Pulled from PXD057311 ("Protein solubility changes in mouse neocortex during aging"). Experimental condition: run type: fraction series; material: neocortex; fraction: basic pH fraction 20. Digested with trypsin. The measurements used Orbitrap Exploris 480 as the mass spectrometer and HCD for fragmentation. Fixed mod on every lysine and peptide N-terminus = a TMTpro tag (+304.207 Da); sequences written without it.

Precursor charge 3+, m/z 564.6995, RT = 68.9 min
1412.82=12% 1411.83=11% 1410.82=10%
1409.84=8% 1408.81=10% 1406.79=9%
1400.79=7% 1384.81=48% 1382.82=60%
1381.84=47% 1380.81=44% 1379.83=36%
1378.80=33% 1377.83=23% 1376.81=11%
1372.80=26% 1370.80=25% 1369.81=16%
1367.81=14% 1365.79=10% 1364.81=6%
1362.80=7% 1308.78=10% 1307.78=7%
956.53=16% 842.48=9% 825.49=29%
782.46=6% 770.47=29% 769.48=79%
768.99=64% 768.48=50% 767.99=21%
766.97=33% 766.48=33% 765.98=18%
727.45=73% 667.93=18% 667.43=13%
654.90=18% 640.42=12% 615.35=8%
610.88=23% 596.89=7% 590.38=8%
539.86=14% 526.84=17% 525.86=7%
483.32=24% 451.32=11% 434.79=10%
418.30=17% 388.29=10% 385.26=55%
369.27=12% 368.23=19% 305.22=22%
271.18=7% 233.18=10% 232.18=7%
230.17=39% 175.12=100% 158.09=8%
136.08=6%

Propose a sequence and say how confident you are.
LKDSPALIAR 99%

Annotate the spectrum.
158.09 -> y1-NH3, 175.12 -> y1, 305.22 -> cleaved tag, 418.30 -> b1, 483.32 -> b3++, 526.84 -> b4++, 610.88 -> b6++, 640.42 -> y6, 667.43 -> b7++, 667.93 -> b7++ M+1, 727.45 -> y7, 842.48 -> y8

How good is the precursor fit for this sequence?
By calculation the m/z is 564.6936, which means an error of +10.4 ppm.